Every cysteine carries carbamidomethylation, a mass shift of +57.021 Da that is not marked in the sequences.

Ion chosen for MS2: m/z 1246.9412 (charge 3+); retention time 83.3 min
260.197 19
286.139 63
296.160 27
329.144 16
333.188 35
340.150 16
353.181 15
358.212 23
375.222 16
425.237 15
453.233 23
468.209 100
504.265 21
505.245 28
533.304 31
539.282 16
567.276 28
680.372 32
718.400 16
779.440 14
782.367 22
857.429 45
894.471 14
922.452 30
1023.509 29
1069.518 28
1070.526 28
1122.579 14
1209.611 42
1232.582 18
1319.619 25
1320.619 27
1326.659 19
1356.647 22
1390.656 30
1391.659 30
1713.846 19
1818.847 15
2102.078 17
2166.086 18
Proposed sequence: [-17.0265]-QALGDVNTNQSAVLNAQTIAEQVASYFGM[+15.9949]TLEDLK, 0.90
Precursor error: -2.0 ppm
Species: Coprothermobacter proteolyticus
Residues whose order the peaks leave open: Q1-L3, N7-T8, N9-V23, G28-M29, T30-L31, L34-K35
Ion assignments: {"y2": 260.197, "y3": 375.222, "y4": 504.265, "y6": 718.400, "y8": 922.452, "y9": 1069.518, "y10": 1232.582, "y11": 1319.619, "y12": 1390.656, "b3": 296.160, "b4": 353.181, "b5": 468.209, "b6": 567.276, "b8": 782.367, "y12-CH4SO": 1326.659, "a6": 539.282, "internal LGD": 286.139, "internal DVN": 329.144, "y9 iso1": 1070.526, "y11 iso1": 1320.619, "y12 iso1": 1391.659}

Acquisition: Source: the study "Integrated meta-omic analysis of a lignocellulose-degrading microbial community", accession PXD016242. Experimental condition: organism: SEM1b microbial consortium (Ruminiclostridium thermocellum, Coprothermobacter proteolyticus, Methanothermobacter thermautotrophicus and others); material: cells from culture; medium: spruce cellulose medium; time: 18 h. Protein digestion was performed with trypsin. Acquisition details: instrument Q Exactive, fragmentation HCD.